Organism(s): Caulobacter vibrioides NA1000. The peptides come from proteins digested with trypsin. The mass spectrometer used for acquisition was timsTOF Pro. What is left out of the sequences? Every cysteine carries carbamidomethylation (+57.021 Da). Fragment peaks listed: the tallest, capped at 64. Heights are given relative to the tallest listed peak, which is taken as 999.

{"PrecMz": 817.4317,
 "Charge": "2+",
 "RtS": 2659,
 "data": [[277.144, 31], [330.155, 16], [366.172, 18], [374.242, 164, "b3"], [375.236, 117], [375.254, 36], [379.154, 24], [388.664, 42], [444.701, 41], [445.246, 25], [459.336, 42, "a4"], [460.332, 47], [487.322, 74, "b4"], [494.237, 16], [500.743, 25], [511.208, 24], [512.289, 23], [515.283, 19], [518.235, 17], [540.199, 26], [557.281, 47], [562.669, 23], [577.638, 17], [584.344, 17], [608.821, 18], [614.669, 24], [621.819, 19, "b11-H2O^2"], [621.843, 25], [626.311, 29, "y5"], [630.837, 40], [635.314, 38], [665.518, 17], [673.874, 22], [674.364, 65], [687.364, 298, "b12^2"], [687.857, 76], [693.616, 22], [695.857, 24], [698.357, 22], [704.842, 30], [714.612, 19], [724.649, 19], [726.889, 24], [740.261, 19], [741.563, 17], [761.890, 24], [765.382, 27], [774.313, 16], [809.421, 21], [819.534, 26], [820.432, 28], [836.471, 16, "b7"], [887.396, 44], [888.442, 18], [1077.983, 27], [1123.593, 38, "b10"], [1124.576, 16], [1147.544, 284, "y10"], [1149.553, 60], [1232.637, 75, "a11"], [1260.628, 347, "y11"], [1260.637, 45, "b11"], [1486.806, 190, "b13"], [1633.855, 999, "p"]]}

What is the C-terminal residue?
That is glutamate (E).

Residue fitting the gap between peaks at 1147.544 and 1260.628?
Here the gap is 113.084, a match for leucine or isoleucine (L/I) with its residue mass of 113.084.

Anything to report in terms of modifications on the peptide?
The answer is no.

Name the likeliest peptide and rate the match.
LLFLPHDTADHIIE
ID confidence: very high, 99%

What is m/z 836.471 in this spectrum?
mz=836.471; ion=b7; description=the first 7 residues (LLFLPHD), charge 1+

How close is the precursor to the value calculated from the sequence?
From the calculated m/z, 817.4329, an error of -1.4 ppm follows.